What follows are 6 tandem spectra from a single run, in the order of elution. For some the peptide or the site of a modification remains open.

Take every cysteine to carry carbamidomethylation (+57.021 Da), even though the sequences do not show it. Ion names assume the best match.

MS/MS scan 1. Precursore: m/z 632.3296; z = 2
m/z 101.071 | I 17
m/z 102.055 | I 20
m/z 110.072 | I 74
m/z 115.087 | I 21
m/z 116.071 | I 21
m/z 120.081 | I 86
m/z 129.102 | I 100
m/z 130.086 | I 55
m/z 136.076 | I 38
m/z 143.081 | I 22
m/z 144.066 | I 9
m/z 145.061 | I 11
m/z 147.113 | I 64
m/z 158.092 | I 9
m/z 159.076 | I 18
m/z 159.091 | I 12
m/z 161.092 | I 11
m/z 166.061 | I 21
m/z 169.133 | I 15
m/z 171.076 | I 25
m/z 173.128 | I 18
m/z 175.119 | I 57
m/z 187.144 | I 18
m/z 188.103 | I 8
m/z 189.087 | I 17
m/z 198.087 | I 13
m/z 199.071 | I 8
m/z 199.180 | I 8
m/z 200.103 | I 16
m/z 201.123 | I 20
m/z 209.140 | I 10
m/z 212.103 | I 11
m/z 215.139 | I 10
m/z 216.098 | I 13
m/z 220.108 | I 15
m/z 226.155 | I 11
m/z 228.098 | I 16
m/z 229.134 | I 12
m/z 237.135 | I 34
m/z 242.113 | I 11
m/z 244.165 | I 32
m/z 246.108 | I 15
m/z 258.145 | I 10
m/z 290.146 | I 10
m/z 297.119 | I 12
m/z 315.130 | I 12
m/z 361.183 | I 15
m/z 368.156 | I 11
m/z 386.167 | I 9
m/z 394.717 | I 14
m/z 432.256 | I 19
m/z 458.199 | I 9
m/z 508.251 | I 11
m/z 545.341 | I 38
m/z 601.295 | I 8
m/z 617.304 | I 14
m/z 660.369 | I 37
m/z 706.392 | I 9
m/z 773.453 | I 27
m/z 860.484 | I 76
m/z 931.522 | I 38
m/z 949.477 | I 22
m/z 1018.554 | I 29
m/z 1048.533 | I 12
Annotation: no assignments
Match: unassigned
Observed mass: 1262.645 Da

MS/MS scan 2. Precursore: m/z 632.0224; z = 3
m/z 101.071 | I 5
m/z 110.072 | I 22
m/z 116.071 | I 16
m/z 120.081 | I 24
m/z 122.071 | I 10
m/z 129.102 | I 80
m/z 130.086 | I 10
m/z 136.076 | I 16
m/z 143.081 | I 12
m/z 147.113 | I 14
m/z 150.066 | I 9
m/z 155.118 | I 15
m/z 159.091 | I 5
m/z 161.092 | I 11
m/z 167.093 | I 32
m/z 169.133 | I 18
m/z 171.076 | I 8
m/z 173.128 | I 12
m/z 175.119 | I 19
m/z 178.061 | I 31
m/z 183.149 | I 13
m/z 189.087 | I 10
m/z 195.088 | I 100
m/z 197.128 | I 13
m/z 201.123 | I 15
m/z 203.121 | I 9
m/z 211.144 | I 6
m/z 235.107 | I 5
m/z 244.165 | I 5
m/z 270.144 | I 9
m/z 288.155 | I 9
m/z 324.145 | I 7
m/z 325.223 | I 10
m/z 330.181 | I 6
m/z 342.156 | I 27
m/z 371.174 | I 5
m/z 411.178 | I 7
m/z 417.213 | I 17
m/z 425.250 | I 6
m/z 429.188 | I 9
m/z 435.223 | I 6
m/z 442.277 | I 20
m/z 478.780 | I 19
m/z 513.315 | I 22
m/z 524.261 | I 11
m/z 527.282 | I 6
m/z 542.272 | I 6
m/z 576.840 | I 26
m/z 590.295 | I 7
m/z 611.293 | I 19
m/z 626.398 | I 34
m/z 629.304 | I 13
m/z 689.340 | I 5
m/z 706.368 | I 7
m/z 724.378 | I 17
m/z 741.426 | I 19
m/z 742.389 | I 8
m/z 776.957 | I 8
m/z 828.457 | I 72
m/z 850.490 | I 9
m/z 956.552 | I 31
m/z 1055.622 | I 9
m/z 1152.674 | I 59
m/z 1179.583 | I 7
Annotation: 175.12: y1+; 442.28: y4+; 513.32: y5+; 626.40: y6+; 741.43: y7+; 828.46: y8+; 956.55: y9+; 478.78: y9++; 1055.62: y10+; 1152.67: y11+; 576.84: y11++; 776.96: y15++; 850.49: y16++; 195.09: b2+; 342.16: b3+; 429.19: b4+; 542.27: b5+; 629.30: b6+; 742.39: b7+; 425.25: y4-NH3+; 324.15: b3-H2O+; 411.18: b4-H2O+; 524.26: b5-H2O+; 611.29: b6-H2O+; 724.38: b7-H2O+; 167.09: a2+; 169.13: int PV-CO; 173.13: int SI-CO; 183.15: int IP-CO; 197.13: int PV; 201.12: int SI; 211.14: int IP; 235.11: int FS; 270.14: int SIS-H2O; 288.16: int SIS; 325.22: int PVK; 435.22: int FSIS; 527.28: int PVKSD; 110.07: immonium H; 120.08: immonium F
Match: GHFSISIPVKSDIAPVAR
Assignment confidence: very high, 99%
Observed mass: 1893.045 Da

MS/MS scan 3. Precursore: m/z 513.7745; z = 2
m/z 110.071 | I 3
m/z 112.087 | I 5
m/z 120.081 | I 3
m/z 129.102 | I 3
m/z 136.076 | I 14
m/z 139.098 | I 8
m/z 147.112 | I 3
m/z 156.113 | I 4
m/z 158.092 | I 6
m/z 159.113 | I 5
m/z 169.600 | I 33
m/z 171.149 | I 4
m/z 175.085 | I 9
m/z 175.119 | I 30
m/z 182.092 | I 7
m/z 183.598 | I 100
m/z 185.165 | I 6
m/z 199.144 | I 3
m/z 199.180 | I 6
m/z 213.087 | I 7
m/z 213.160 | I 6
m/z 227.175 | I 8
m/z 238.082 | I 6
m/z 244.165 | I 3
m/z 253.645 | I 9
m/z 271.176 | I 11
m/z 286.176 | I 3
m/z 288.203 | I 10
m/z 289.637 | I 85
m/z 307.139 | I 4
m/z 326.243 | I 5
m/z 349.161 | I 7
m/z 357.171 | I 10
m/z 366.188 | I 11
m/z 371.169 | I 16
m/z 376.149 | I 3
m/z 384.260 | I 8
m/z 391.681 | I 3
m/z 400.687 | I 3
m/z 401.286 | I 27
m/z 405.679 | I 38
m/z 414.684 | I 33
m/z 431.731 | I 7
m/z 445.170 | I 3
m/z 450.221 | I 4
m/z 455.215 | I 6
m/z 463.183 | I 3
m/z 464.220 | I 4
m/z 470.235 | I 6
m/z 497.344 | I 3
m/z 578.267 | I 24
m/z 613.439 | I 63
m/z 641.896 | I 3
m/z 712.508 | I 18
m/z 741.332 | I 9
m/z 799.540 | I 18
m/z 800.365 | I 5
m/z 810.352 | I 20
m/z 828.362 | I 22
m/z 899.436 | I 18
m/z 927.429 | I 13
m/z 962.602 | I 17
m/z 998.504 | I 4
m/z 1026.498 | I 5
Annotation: no assignments
Match: unknown
Observed mass: 1025.534 Da

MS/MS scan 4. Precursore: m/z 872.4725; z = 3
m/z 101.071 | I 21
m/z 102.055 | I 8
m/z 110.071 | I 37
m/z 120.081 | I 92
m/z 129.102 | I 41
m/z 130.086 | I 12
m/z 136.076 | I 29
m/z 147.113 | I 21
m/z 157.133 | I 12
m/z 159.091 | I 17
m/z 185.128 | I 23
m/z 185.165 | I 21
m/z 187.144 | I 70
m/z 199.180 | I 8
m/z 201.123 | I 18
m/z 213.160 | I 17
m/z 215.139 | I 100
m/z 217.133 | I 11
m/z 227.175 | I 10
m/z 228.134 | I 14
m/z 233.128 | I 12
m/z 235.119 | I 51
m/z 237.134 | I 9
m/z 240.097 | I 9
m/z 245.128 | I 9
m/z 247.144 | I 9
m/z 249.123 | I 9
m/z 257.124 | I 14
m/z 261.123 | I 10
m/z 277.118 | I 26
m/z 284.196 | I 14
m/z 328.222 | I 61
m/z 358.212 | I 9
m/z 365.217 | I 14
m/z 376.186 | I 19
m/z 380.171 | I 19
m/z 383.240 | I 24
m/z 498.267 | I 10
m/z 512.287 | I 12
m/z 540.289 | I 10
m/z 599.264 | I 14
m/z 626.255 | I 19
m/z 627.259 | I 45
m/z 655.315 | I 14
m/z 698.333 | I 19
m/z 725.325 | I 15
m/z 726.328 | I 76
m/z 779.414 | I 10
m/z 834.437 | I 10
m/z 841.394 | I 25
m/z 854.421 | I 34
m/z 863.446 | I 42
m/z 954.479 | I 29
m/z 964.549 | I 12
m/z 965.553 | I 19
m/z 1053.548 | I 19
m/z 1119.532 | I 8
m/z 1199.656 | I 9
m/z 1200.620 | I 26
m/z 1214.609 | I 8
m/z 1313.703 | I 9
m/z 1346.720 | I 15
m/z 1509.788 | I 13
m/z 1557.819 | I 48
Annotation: 147.11: y1+; 540.29: y4+; 655.32: y5+; 841.39: y6+; 954.48: y7+; 1053.55: y8+; 1200.62: y9+; 1313.70: y10+; 1557.82: y12+; 779.41: y12++; 215.14: b2+; 328.22: b3+; 129.10: y1-H2O+; 130.09: y1-NH3+; 834.44: y13-H2O++; 187.14: a2+; 185.17: int LV-CO; 199.18: int LL-CO; 213.16: int LV; 217.13: int PF-CO; 227.18: int LL; 228.13: int VQ; 245.13: int PF; 247.14: int VF; 249.12: int FE-CO; 257.12: int QQ; 277.12: int FE; 358.21: int PFL; 376.19: int VFE; 101.07: immonium Q; 102.06: immonium E; 110.07: immonium H; 120.08: immonium F; 159.09: immonium W
Match: TLLVFEVQQPFLFVLWDQQHK
Assignment confidence: very high, 99%
Observed mass: 2614.396 Da

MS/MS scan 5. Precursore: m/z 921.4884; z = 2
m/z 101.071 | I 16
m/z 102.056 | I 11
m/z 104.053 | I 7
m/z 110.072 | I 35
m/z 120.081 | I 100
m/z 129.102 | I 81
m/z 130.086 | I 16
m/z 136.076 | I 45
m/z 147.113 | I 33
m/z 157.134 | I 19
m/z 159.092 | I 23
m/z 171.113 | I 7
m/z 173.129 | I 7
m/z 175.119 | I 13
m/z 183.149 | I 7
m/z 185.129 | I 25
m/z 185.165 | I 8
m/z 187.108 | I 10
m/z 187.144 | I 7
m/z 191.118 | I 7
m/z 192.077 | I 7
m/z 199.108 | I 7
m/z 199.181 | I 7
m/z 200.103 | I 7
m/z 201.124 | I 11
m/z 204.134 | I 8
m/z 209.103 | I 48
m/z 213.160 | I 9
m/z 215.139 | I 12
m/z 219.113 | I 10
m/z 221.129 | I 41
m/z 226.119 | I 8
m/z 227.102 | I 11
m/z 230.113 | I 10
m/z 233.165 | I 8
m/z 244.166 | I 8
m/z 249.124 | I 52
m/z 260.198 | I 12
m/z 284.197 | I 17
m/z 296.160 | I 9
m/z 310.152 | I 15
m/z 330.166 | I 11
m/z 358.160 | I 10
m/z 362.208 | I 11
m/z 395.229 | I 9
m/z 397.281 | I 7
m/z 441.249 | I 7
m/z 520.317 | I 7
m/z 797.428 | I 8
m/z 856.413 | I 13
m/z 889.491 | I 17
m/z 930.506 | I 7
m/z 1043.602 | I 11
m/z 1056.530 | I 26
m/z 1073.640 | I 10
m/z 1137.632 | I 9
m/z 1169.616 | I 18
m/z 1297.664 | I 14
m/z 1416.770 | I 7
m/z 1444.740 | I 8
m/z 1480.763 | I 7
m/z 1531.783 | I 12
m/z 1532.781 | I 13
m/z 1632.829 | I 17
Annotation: 147.11: y1+; 260.20: y2+; 520.32: y4+; 1137.63: y9+; 1480.76: y12+; 797.43: y13++; 249.12: b2+; 362.21: b3+; 129.10: y1-H2O+; 130.09: y1-NH3+; 1073.64: y9-CH4SO+; 1416.77: y12-CH4SO+; 221.13: a2+; 889.49: p-CH4SO++; 358.16: int IED; 102.06: immonium E; 104.05: immonium M; 120.08: immonium F
Match: TFIEDVNKFLDM(ox)LIK
Assignment confidence: high, 90%
Observed mass: 1840.962 Da

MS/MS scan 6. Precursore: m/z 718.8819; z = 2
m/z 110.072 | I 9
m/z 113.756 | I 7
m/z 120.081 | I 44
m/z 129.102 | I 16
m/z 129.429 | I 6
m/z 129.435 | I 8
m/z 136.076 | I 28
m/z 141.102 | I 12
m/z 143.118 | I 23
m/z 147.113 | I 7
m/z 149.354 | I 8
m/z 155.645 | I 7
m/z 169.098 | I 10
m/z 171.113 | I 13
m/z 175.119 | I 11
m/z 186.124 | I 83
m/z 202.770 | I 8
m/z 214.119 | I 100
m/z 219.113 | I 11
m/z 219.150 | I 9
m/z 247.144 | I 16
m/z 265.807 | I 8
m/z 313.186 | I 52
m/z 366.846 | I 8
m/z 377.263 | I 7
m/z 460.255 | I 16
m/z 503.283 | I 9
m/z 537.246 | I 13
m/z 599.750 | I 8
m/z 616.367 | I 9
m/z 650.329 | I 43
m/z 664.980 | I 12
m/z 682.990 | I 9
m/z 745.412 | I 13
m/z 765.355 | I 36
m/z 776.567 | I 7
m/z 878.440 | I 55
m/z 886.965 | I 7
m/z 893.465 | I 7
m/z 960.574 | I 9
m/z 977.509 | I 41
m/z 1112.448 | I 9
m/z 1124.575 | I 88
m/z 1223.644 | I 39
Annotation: 175.12: y1+; 537.25: y5+; 650.33: y6+; 765.36: y7+; 878.44: y8+; 977.51: y9+; 1124.58: y10+; 1223.64: y11+; 214.12: b2+; 313.19: b3+; 460.26: b4+; 186.12: a2+; 219.15: int VF-CO; 247.14: int VF; 120.08: immonium F
Match: NVVFVIDISGSMR
Assignment confidence: very high, 99%
Observed mass: 1435.749 Da

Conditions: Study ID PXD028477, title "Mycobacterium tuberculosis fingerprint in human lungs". The study's record names Homo sapiens and Mycobacterium tuberculosis H37Rv. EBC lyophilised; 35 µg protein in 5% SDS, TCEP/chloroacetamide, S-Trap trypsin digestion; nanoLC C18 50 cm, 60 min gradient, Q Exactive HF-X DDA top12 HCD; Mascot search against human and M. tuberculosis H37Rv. Sample conditions: material: exhaled breath condensate; extract: total protein, trypsin digest. Protein digestion was performed with trypsin. The mass spectrometer used for acquisition was Q Exactive HF-X.